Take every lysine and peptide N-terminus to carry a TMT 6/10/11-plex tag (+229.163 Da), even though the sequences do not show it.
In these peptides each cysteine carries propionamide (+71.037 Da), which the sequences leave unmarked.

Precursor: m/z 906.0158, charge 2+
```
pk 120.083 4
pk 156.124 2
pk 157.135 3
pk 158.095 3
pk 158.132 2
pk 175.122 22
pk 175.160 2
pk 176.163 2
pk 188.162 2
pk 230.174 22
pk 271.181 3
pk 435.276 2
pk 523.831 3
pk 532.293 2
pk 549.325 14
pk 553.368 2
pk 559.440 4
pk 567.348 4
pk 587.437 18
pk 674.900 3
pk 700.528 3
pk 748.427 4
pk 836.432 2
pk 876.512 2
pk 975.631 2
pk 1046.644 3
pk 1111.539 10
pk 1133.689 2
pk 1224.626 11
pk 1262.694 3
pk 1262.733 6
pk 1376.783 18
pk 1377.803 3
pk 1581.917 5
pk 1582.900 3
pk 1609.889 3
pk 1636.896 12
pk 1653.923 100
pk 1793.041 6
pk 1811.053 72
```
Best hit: KICTASENFLR
Est. probability: 99%
Mods: only the fixed ones
Mass error: -0.4 ppm
Matched intensity: 63%
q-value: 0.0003
Species: Mus musculus
Observed mass: 1810.017 Da
Order taken from the database: C3-T4, F9-L10
Annotated peaks: y1 +R 175.12, y3 +FL 435.28, y4 +N 549.33, y7 +ASE 836.43, y9 +CT 1111.54, y10 +I 1224.63, b1 +K 587.44, b2 +I 700.53, b4 +CT 975.63, b5 +A 1046.64, b5++ 523.83, b6 +S 1133.69, b6++ 567.35, b7 +E 1262.73, b8 +N 1376.78, b10 +FL 1636.90, y1-NH3 158.10, y2-NH3 271.18, y4-NH3 532.29, a1 559.44, precursor 1811.05, imm. F 120.08, cleaved tag 230.17

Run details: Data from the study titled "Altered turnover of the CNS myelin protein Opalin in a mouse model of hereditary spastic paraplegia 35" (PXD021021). The analysed material came from Mus musculus. Sample details: material: brain myelin; mixed conditions: wild type and FA2H knockout at 6, 13 and 17 months. For digestion, trypsin was used. MS instrument: LTQ Orbitrap Velos. Peaks come from MaxQuant's processed lists, in which most multiply charged fragments are given as 1+.